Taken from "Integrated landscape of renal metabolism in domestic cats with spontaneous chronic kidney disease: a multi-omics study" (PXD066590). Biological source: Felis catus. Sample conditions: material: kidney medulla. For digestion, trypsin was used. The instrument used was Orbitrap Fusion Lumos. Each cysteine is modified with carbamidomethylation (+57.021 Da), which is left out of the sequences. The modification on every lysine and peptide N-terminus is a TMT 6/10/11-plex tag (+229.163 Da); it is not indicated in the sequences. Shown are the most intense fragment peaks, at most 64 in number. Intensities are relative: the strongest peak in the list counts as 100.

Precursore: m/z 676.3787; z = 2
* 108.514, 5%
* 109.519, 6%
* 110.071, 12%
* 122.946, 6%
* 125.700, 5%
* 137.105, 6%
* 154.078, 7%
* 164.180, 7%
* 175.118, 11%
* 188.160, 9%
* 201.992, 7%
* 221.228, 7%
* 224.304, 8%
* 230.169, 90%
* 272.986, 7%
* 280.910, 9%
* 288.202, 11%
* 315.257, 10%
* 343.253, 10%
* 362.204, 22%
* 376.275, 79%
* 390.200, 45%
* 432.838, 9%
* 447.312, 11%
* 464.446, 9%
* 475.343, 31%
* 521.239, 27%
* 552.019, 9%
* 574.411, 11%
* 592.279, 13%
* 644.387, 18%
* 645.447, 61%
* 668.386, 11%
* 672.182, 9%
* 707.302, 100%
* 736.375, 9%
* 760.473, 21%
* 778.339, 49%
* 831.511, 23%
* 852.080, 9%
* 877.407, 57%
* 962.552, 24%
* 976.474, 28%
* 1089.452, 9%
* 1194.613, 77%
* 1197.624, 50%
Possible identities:
#1 CMADAVVK | high
Modifications: only the fixed ones
Elemental formula: C52[13C]8H104N12[15N]2O16S2
Error: +1.7 ppm
Bond coverage: 7 of 7
Source protein: MICOS complex subunit MIC10 (A0ABI7ZIM1)
Position in protein: 13-20
Protein's organism: Felis catus
Precursor neutral mass: 1350.743 Da
Labelled peaks:
376.275  y_1
475.343  y_2
574.411  y_3
645.447  y_4
760.473  y_5
831.511  y_6
962.552  y_7
390.200  b_1
521.239  b_2
592.279  b_3
707.302  b_4
778.339  b_5
877.407  b_6
976.474  b_7
362.204  a_1
230.169  cleaved tag